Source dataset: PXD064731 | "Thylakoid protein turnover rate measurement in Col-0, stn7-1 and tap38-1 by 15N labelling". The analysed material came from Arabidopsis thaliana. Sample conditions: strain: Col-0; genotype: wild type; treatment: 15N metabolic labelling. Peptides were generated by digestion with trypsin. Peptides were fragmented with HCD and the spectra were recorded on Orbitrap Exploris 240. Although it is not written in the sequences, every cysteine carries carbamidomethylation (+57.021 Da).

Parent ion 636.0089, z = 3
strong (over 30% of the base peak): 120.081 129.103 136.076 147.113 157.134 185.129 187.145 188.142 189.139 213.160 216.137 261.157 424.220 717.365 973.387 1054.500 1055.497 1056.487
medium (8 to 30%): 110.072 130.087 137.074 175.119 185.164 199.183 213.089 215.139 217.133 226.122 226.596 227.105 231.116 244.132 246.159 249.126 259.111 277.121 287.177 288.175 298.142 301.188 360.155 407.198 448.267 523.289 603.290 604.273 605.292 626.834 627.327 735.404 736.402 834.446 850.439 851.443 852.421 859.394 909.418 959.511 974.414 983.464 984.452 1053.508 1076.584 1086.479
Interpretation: KM[+15.9949]EAQILELEEKFPGK
Estimated confidence: 0.90
Modifications: oxidation on M2
Elemental formula: C85H140N20O27S
Monoisotopic mass: 1904.9918 Da
Mass error: +6.9 ppm
Explained intensity: 19%
Bonds covered: 5 of 15
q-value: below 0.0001
Neutral mass: 1905.005 Da
Order taken from the database: K1-Q5, L7-L9, E10-F13, P14-G15
Fragment matches: {"Imm-F": 120.081, "y1-H2O": 129.103, "y1-NH3": 130.087, "y1": 147.113, "b2-NH3": 259.111, "y3": 301.188, "b5": 604.273, "b6": 717.365, "y7": 834.446}